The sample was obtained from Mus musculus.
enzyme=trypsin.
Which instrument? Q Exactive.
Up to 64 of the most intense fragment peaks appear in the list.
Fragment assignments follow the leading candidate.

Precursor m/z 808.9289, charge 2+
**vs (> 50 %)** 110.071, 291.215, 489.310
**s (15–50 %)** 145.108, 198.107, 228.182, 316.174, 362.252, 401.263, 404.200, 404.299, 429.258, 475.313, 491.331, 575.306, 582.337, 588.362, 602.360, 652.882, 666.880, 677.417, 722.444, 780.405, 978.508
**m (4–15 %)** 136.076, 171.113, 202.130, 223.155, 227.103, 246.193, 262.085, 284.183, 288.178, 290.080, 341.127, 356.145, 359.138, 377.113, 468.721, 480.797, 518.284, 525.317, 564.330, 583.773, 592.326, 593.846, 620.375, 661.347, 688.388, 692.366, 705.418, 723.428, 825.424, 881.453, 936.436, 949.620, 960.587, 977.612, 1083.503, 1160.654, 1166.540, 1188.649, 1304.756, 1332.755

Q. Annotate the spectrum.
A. 291.215 -> y1; 362.252 -> y2; 525.317 -> y3; 582.337 -> y4; 825.424 -> y6; 202.130 -> b1; 316.174 -> b2; 429.258 -> b3; 592.326 -> b4; 564.330 -> y4-H2O; 661.347 -> b5-H2O; 288.178 -> a2; 401.263 -> a3; 136.076 -> imm. Y; 145.108 -> whole tag

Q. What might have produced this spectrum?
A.
1. [+144.1021]-GNIYSLNEGYAK[+144.1021] 99%

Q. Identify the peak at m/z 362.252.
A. The ion at m/z 362.252 is y2, corresponding to the last 2 residues (AK), charge 1+.

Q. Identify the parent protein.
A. Fructose-1,6-bisphosphatase 1 (Fbp1, Q9QXD6), residues 207 to 218; it is shared, with other genes numbering 1.